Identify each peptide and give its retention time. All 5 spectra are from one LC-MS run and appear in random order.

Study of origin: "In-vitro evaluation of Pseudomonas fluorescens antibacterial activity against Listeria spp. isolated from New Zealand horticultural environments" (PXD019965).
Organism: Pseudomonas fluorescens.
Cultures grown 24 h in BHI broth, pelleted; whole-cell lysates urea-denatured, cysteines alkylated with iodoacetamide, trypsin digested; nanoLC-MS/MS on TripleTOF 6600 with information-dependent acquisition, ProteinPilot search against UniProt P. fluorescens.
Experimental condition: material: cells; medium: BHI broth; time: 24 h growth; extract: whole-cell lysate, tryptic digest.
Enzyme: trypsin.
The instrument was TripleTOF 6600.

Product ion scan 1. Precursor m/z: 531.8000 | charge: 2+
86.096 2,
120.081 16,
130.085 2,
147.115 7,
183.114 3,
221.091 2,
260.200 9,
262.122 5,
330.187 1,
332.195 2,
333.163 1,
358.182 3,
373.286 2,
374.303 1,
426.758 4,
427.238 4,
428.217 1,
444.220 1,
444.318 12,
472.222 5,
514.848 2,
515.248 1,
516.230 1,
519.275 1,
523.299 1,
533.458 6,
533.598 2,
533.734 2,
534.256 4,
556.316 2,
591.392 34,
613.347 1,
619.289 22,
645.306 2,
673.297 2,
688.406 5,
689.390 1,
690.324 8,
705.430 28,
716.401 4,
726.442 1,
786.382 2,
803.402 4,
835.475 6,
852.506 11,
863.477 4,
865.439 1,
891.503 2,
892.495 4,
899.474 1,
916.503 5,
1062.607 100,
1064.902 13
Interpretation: [-17.0265]-QVFNFALLK, probability 0.85; [-17.0265]-QVFNFALIK, probability 0.15
Fragment assignments, taking the likeliest candidate:
- imm. L/I, 86.096
- imm. F, 120.081
- y1-NH3, 130.085
- y1, 147.115
- a2, 183.114
- y2, 260.200
- int(FN), 262.122
- a3, 330.187
- b3, 358.182
- y3, 373.286
- y7++, 426.758
- y4, 444.318
- b4, 472.222
- p-NH3++, 523.299
- y5, 591.392
- b5, 619.289
- b6-NH3, 673.297
- y6-NH3, 688.406
- b6, 690.324
- y6, 705.430
- b7-NH3, 786.382
- b7, 803.402
- y7-NH3, 835.475
- y7, 852.506
- b8-NH3, 899.474
- b8, 916.503
- p, 1062.607
Recorded at 103.9 min

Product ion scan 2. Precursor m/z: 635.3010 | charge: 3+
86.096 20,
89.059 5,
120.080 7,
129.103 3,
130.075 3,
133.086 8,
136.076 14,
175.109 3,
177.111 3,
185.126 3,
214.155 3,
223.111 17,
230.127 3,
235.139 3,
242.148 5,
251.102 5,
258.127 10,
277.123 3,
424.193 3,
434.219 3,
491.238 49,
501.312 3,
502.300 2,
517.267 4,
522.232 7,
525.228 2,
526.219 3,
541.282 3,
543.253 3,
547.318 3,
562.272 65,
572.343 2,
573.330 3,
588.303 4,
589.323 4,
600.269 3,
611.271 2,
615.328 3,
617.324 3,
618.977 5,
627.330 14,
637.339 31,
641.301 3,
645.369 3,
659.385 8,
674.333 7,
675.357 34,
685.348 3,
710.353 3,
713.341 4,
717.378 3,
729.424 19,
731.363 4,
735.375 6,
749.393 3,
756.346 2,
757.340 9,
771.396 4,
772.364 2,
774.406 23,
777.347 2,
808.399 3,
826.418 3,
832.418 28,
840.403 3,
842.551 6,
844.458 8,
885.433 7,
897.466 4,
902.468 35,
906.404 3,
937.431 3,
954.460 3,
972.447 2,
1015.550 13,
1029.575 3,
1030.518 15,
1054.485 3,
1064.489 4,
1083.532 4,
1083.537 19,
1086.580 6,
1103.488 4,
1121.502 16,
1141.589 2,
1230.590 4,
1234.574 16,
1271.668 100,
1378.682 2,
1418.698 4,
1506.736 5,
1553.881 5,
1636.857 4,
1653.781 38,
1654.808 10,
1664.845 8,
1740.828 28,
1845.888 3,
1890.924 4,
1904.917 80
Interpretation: YSFEFFPTKTDAGHEK, probability 0.99
Fragment assignments:
- imm. F, 120.080
- y1-H2O, 129.103
- imm. Y, 136.076
- a2, 223.111
- b2, 251.102
- y8-H2O++, 434.219
- y5, 541.282
- y7, 757.340
- y8, 885.433
- y10, 1083.537
- y11, 1230.590
- y13, 1506.736
- y14, 1653.781
- y15, 1740.828
Recorded at 69.8 min

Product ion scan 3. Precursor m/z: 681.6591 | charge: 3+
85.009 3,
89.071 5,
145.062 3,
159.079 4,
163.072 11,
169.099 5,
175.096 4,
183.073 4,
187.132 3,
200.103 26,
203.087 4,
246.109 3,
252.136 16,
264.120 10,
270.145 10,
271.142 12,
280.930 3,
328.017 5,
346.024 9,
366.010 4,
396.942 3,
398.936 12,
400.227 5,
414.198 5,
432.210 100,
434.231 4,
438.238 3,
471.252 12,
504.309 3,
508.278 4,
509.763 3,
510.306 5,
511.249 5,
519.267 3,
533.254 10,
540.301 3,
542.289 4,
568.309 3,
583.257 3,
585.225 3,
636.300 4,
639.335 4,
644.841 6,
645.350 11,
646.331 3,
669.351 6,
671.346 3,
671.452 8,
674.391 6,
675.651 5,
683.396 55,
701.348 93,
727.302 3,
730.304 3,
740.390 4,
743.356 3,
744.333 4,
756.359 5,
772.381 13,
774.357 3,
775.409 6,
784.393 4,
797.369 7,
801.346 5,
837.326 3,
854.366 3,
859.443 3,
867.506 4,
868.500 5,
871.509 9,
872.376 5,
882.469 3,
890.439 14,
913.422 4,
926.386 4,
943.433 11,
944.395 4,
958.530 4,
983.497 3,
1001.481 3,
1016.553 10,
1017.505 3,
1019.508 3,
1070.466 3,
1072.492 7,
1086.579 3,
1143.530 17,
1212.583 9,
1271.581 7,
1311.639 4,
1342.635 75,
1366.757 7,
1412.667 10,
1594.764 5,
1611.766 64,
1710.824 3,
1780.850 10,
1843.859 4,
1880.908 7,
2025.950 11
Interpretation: AQAESNEAAAKEAAPATPATGS, probability 0.99
Fragment assignments:
- y2-H2O, 145.062
- int(TG), 159.079
- y2, 163.072
- int(AP), 169.099
- b2-NH3, 183.073
- b2, 200.103
- y3-H2O, 246.109
- int(PAT-H2O), 252.136
- y3, 264.120
- int(PAT), 270.145
- b3, 271.142
- y5-H2O, 414.198
- y5, 432.210
- int(PATPA), 438.238
- y6, 533.254
- b6-H2O, 583.257
- b13++, 636.300
- p-H2O+++, 675.651
- y8, 701.348
- b7, 730.304
- y9, 772.381
- b17-H2O++, 797.369
- b8, 801.346
- b9-H2O, 854.366
- b9, 872.376
- b19++, 890.439
- y20-H2O++, 913.422
- b10-NH3, 926.386
- b13, 1271.581
- b14, 1342.635
- b17, 1611.766
- y20, 1843.859
- b20, 1880.908
Recorded at 39.2 min

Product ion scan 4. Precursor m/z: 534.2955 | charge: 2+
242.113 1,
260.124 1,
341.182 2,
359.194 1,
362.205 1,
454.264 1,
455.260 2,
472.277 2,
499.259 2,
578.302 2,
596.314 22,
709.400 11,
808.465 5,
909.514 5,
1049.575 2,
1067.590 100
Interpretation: SATVLPHGTGK, probability 0.99
Fragment assignments:
- b3-H2O, 242.113
- b3, 260.124
- b4-H2O, 341.182
- b4, 359.194
- y4, 362.205
- b5-H2O, 454.264
- y9++, 455.260
- b5, 472.277
- y5, 499.259
- y6-H2O, 578.302
- y6, 596.314
- y7, 709.400
- y8, 808.465
- y9, 909.514
- p, 1067.590
Recorded at 30.2 min

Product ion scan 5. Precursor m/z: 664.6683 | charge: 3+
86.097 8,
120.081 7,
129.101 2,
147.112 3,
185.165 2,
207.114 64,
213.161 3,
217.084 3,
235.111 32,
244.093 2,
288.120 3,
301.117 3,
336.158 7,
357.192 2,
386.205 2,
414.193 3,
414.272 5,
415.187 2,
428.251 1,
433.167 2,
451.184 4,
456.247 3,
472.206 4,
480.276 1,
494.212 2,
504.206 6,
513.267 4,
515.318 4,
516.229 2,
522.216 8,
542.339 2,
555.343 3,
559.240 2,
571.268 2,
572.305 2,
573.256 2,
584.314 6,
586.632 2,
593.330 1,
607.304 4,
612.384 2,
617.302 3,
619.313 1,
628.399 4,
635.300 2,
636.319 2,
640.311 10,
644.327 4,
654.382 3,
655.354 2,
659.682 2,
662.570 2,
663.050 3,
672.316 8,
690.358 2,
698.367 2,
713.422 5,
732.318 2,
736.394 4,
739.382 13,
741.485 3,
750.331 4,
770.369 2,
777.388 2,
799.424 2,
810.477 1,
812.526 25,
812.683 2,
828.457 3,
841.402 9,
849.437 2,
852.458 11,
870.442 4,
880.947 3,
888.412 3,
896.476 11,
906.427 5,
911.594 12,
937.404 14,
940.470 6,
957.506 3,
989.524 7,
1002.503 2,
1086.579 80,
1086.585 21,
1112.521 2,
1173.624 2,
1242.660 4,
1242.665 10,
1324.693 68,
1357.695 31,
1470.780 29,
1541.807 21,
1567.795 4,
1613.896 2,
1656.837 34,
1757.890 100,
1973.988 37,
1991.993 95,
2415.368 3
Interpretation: SFTDALDGVPHLVC[+57.0215]YAVK, probability 0.99
Fragment assignments:
- imm. L/I, 86.097
- imm. F, 120.081
- y1-H2O, 129.101
- y1, 147.112
- int(LV-CO), 185.165
- a2, 207.114
- int(LV), 213.161
- int(TD), 217.084
- b2, 235.111
- int(TDA), 288.120
- b3, 336.158
- b4-H2O, 433.167
- b4, 451.184
- y4, 480.276
- b5-H2O, 504.206
- b5, 522.216
- y16+++, 586.632
- y10++, 593.330
- int(PHLVC[+57.0215]), 607.304
- b6-H2O, 617.302
- b6, 635.300
- y5, 640.311
- b7-H2O, 732.318
- y6, 739.382
- b7, 750.331
- int(PHLVC[+57.0215]Y), 770.369
- y7, 852.458
- y16-H2O++, 870.442
- b9-H2O, 888.412
- b9, 906.427
- y8, 989.524
- y9, 1086.579
- y11, 1242.665
- y12, 1357.695
- y13, 1470.780
- y14, 1541.807
- y15, 1656.837
- y16, 1757.890
- p, 1991.993
Recorded at 90.1 min